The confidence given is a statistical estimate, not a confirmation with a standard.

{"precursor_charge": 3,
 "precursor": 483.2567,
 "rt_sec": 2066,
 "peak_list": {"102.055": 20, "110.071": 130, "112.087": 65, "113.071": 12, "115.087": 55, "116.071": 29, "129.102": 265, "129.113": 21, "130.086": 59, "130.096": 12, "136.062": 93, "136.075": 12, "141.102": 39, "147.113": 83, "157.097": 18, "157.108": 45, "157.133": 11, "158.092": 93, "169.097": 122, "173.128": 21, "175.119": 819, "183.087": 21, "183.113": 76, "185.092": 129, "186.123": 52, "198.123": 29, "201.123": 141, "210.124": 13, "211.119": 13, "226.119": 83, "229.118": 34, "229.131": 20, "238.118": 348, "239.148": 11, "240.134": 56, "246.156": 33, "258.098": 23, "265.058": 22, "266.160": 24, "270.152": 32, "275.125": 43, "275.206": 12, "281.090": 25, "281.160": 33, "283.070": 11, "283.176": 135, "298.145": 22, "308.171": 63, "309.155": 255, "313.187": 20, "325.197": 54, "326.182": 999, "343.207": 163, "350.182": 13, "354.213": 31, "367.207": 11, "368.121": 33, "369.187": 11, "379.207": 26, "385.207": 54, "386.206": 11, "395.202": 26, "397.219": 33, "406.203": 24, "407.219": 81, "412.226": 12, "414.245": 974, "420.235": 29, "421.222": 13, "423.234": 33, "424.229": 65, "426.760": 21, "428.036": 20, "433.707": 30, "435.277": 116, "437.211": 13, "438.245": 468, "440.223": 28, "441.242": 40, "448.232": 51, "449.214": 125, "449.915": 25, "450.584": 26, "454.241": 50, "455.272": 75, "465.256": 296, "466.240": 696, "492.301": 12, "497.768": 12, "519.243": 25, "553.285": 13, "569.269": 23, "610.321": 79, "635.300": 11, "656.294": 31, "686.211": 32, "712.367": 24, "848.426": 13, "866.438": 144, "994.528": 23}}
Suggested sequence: LDPQKPLHDQEK - probable
Monoisotopic mass: 1446.7467 Da | Error: +1.1 ppm | Cleavages seen: 6 of 11 | Measured neutral mass: 1446.748 Da | Order taken from the database: L1-D2, P3-Q4, P6-L7, D9-E11
Ion assignments: Imm-E 102.055; Imm-H 110.071; y1-H2O 129.102; y1-NH3 130.086; y1 147.113; a2 201.123; b2 229.118; y3-H2O 386.206; y10(3+) 407.219; b4-NH3 437.211; b8(2+) 465.256; y8(2+) 497.768; y4 519.243; y9-NH3(2+) 553.285; y10(2+) 610.321; y5 656.294; y7-H2O 848.426; y7 866.438; y8 994.528

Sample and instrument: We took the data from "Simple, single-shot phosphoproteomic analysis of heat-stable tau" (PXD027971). Species in the dataset: Macaca mulatta and Rattus norvegicus. Experimental condition: material: dorsolateral prefrontal cortex; time: 7 years of age; age group: young; extract: heat-stable fraction, TiO2 phosphopeptide enrichment. Enzyme: trypsin. Acquisition instrument: Q Exactive.